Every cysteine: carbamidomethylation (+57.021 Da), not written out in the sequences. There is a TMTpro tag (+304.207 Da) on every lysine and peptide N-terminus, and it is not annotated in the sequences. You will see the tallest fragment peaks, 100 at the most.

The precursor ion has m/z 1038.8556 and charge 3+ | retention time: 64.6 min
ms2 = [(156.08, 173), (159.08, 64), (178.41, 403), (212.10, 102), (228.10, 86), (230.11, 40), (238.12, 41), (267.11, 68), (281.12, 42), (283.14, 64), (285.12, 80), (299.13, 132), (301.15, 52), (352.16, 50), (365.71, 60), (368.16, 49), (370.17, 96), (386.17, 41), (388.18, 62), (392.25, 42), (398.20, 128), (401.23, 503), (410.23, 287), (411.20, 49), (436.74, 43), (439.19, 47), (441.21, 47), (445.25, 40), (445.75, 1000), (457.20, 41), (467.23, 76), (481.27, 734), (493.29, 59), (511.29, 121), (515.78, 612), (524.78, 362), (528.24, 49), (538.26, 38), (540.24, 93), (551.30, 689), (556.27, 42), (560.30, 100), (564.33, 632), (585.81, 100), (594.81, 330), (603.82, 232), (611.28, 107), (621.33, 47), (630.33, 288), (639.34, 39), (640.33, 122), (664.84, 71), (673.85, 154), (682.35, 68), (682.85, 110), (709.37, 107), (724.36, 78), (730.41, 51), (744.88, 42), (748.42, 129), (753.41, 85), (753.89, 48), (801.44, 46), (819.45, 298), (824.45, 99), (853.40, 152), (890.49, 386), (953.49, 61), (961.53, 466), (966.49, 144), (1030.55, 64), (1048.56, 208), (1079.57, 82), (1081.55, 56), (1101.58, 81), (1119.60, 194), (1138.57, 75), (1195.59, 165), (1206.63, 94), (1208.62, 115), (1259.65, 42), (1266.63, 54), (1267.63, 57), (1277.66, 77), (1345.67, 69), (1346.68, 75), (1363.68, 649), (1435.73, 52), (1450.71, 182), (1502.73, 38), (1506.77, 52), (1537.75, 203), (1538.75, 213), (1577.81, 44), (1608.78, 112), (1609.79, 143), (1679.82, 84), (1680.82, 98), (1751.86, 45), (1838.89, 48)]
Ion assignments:
156.08 → y1
285.12 → y2
398.20 → y3
511.29 → y4
640.33 → y5
753.41 → y6
824.45 → y7
953.49 → y8
1081.55 → y10
1138.57 → y11
1195.59 → y12
1266.63 → y13
1363.68 → y14
682.35 → y14++
1450.71 → y15
1537.75 → y16
1608.78 → y17
1679.82 → y18
392.25 → b1
493.29 → b2
564.33 → b3
748.42 → b5
819.45 → b6
890.49 → b7
961.53 → b8
1048.56 → b9
1119.60 → b10
1206.63 → b11
1277.66 → b12
1435.73 → b14
1506.77 → b15
1577.81 → b16
1751.86 → b18
267.11 → y2-H2O
1345.67 → y14-H2O
730.41 → b5-H2O
801.44 → b6-H2O
1030.55 → b9-H2O
1101.58 → b10-H2O
1259.65 → b12-H2O
1346.68 → b13-H2O
212.10 → internal SAA-H2O
230.11 → internal SAA
283.14 → internal PAGG
301.15 → internal SAAA
411.20 → internal PAGGGA
682.85 → y14++ iso1
1267.63 → y13 iso1
1538.75 → y16 iso1
1609.79 → y17 iso1
1680.82 → y18 iso1
Possible peptides:
1) STAPSAAASASASAAASSPAGGGAEALELLEH | 99%
Calculated monoisotopic mass: 3113.5438 Da | Precursor mass error: +0.4 ppm | Share of listed intensity explained: 45% | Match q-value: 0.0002 | Peptide ends: one end was not made by the enzyme

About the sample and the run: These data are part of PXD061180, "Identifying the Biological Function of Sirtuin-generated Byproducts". Sample species: Homo sapiens. HCT116 NP-40 lysates treated 30 min with 1 mM metabolite or water, heated 48-58 °C, soluble fraction pooled, SP3 trypsin/LysC digestion, TMTpro labelling, basic RP fractionation (12 fractions), nanoLC-MS/MS on Orbitrap Fusion Lumos, HCD MS2. Sample conditions: strain: HCT116; material: cell lysate; extract: soluble fraction after 48-58 °C heat gradient; multiplexed treatments: water control, O-acetyl-ADP-ribose, ADP-ribose, nicotinamide, NAD, AMP (1 mM each). Cleavage enzyme: trypsin. The instrument in this experiment was Orbitrap Fusion Lumos; ions were fragmented by HCD.